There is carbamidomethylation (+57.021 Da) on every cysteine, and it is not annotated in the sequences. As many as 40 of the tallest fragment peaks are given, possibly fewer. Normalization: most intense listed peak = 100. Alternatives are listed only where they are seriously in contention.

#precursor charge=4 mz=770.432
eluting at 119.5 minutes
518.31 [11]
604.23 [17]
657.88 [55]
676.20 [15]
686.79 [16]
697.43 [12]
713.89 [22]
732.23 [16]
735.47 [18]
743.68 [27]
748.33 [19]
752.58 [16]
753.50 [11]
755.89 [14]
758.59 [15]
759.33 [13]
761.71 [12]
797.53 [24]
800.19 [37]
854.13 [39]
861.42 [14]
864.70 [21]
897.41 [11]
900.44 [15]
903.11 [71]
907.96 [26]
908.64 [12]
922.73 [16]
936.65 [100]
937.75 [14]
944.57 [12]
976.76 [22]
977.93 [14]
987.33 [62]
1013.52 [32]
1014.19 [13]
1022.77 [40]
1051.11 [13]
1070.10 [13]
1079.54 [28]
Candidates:
1. VIKQPSVAVIATGSELLDVNDVLEDGKIR (confidence 90%)
Mods: none | Chemical formula: C135H232N36O45 | Calculated mass: 3077.6972 Da | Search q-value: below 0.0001 | Taxon: Staphylococcus aureus | Order taken from the database: V1-V7, A8-V9, D18-R29
Fragment assignments: 518.31 = b10++; 735.47 = b7-NH3; 752.58 = b7; 797.53 = b16++; 800.19 = y14++; 854.13 = b17++; 864.70 = y15++; 907.96 = y16++; 922.73 = b9; 936.65 = y17++; 987.33 = y18++; 1022.77 = y19++; 1079.54 = y20++

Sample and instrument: The sample originates from Staphylococcus aureus subsp. aureus str. Newman. Sample conditions: strain: Newman; material: cells; medium: chemically defined medium without methionine; treatment: methionine addition after methionine deprivation; dose: 10 mM methionine; time: 240 min after methionine addition; method: Orbitrap Elite, label-free. Protease: trypsin. Fragmentation used: CID. Fragment tolerance: 0.5 m/z.